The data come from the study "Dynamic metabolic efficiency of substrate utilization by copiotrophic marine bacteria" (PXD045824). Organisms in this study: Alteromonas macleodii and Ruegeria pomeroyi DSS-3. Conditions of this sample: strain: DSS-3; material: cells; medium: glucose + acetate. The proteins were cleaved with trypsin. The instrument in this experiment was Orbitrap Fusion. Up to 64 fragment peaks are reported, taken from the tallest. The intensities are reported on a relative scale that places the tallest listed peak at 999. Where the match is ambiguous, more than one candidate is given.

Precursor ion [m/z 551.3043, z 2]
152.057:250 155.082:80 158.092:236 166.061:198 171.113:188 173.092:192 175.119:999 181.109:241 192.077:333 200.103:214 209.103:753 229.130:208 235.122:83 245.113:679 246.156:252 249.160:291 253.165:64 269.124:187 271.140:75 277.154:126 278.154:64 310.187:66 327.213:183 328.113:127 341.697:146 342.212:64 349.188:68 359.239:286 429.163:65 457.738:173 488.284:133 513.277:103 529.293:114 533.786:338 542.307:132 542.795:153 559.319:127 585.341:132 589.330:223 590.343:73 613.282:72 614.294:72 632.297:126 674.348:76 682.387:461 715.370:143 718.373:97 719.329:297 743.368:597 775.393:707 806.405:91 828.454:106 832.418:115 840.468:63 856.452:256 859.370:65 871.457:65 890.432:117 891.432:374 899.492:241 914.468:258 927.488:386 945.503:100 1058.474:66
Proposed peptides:
1. GLRGETELAR (confidence 99%)
Mods: none
Molecular formula: C45H80N16O16
Calculated monoisotopic mass: 1100.5938 Da
Precursor error: +0.2 ppm
Bond coverage: 8 of 9
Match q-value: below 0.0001
Protein's organism: Ruegeria pomeroyi
Measured neutral mass: 1100.594 Da
Order not fixed by the main ion series: G1-L2
Assignments: y1 = 175.119, y2 = 246.156, y3 = 359.239, y4 = 488.284, y5 = 589.330, y6 = 718.373, y7 = 775.393, b2 = 171.113, b3 = 327.213, b5 = 513.277, b7 = 743.368, b8 = 856.452, b9 = 927.488, y1-17 = 158.092, y2-17 = 229.130, y3-17 = 342.212, y8-17 = 914.468, y8-17^2 = 457.738, b3-17 = 310.187, a7 = 715.370, a8 = 828.454, a9 = 899.492, prec-17^2 = 542.795